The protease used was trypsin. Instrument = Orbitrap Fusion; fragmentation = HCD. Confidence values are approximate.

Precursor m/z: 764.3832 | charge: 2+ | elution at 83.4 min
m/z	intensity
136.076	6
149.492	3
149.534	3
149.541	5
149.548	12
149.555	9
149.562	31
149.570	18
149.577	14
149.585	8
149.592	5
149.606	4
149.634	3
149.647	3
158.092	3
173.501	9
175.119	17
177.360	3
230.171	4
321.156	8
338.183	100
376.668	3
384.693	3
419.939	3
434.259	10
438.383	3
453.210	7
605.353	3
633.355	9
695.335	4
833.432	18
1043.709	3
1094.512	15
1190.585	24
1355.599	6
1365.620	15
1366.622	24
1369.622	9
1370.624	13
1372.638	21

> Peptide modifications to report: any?
Yes. Reportable: a TMTpro tag on the N-terminus.

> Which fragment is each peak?
175.119: y1 +R; 338.183: y2 +Y; 453.210: y3 +D; 695.335: y5 +LE; 1094.512: y9; 434.259: b1 +[TMTpro]-E; 633.355: b3 +AQ; 833.432: b5 +AE; 1190.585: b8 +LED; 158.092: y1-NH3; 321.156: y2-NH3; 605.353: a3; 136.076: Imm-Y

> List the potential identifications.
[TMTpro]-EAQAELEDYR - almost certain

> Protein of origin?
Ankycorbin (Rai14, Q9EP71), residues 654 to 663.

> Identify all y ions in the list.
y1, y2, y3, y5 and y9.